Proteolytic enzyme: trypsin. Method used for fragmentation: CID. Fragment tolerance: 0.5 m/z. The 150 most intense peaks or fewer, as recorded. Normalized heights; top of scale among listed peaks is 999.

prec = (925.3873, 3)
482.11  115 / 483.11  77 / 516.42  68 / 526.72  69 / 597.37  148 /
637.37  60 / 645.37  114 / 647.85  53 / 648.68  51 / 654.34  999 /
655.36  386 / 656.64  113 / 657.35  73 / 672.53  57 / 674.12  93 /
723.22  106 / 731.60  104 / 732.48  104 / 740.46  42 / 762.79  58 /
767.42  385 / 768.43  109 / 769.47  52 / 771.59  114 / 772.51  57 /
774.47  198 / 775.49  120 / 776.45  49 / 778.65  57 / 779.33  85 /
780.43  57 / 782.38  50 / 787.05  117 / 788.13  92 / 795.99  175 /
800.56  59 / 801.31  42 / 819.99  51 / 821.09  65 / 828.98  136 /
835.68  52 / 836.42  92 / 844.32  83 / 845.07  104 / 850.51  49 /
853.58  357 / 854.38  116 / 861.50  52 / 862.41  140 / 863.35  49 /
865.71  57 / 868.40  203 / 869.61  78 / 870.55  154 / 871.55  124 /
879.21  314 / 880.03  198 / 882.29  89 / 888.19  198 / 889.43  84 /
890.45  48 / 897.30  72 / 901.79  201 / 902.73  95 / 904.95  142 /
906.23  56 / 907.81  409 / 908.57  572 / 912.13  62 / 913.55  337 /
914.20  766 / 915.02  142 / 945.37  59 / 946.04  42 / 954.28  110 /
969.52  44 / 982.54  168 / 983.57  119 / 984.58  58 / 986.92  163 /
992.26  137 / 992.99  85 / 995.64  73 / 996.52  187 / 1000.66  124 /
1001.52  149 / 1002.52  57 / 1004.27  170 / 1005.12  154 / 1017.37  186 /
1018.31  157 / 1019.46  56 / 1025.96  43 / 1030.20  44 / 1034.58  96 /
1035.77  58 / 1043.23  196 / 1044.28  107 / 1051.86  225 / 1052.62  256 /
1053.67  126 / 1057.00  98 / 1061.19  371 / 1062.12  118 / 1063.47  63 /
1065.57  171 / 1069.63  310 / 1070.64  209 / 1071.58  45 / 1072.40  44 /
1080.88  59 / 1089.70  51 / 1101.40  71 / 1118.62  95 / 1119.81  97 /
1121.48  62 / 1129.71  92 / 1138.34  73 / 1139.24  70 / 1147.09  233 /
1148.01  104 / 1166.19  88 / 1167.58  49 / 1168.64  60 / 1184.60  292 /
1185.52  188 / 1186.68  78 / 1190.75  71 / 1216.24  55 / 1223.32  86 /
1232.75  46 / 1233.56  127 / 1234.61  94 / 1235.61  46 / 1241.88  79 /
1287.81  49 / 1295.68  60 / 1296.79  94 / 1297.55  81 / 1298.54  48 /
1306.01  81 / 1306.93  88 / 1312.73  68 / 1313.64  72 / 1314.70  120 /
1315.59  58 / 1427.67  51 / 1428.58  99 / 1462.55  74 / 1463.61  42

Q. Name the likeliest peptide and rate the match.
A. SNDKAEENETDNDQDSNTLGDSTFK (confidence 0.99)

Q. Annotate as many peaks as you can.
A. 482.11 -> y4 | 597.37 -> y5 +D | 654.34 -> y6 +G | 767.42 -> y7 +L | 868.40 -> y8 +T | 982.54 -> y9 +N | 1069.63 -> y10 +S | 1184.60 -> y11 +D | 1312.73 -> y12 +Q | 1427.67 -> y13 +D | 771.59 -> y14^2 +N | 828.98 -> y15^2 +D | 879.21 -> y16^2 +T | 1065.57 -> y19^2 +ENE | 645.37 -> b6 | 774.47 -> b7 +E | 1017.37 -> b9 +NE | 1118.62 -> b10 +T | 1233.56 -> b11 +D | 1462.55 -> b13 +ND | 795.99 -> b14^2 +Q | 853.58 -> b15^2 +D | 1061.19 -> b19^2 | 1147.09 -> b21^2 +GD | 1314.70 -> b24^2 +STF | 850.51 -> y8-H2O | 655.36 -> y6 isotope | 768.43 -> y7 isotope | 775.49 -> b7 isotope | 983.57 -> y9 isotope | 1070.64 -> y10 isotope | 1185.52 -> y11 isotope | 1234.61 -> b11 isotope | 1463.61 -> b13 isotope

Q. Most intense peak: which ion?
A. The peak at m/z 654.34 is the ion y6, which here means the last 6 residues (GDSTFK), charge 1+.

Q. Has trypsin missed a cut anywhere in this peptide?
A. Missed after K4; count 1.

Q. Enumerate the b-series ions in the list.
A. b6, b7, b9, b10, b11, b13, b14, b15, b19, b21 and b24.

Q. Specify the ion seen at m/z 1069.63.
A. m/z 1069.63 is due to y10, that is, the last 10 residues (SNTLGDSTFK), charge 1+.